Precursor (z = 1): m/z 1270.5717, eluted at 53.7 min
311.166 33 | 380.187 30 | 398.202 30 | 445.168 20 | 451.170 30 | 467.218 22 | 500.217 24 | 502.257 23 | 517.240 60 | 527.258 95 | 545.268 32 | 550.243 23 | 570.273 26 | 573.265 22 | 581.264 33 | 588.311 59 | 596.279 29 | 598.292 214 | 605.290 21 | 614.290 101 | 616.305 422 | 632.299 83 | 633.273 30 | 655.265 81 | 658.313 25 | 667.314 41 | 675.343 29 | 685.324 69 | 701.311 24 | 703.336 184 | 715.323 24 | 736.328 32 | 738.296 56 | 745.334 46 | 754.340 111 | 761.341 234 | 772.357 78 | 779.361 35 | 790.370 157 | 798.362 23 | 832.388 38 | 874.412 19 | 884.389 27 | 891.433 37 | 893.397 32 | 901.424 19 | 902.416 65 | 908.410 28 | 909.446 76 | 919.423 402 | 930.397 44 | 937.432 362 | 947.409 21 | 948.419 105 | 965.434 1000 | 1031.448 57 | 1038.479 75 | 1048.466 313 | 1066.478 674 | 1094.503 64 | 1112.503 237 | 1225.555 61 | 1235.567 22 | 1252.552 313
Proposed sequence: ASFPNVSSFEW (near certain, 99%)
Mass error: -1.7 ppm
Share of listed intensity explained: 78%
Protein match: Prolyl endopeptidase-like (PREPL, Q4J6C6)
Protein positions: 197-207
Protein's organism: Homo sapiens
Order taken from the database: A1-S2, P4-N5
Peak assignments: internal PNV 311.166 | internal PNVS 398.202 | b5-NH3+ 500.217 | b5+ 517.240 | a6+ 588.311 | b6-H2O+ 598.292 | b6+ 616.305 | internal PNVSSF 632.299 | y5+ 655.265 | a7+ 675.343 | b7-H2O+ 685.324 | b7+ 703.336 | y6-H2O+ 736.328 | y6+ 754.340 | b8-H2O+ 772.357 | b8+ 790.370 | a9+ 909.446 | b9-H2O+ 919.423 | b9+ 937.432 | y8-H2O+ 947.409 | y8-NH3+ 948.419 | y8+ 965.434 | a10+ 1038.479 | b10-H2O+ 1048.466 | b10+ 1066.478 | y9-H2O+ 1094.503 | y9+ 1112.503 | parent-H2O+ 1252.552

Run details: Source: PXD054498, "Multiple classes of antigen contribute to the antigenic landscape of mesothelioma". Species sampled: Homo sapiens. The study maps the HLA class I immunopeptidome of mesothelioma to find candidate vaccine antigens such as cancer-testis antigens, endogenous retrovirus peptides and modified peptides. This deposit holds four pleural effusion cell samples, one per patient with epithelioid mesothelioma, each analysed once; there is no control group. Sample conditions: material: pleural effusion cells; clinical group: epithelioid malignant pleural mesothelioma; extract: HLA class I peptides (W6/32 immunoprecipitation). Prep note: protease digestion skipped. Analysis was carried out on Bruker Daltonics timsTOF series.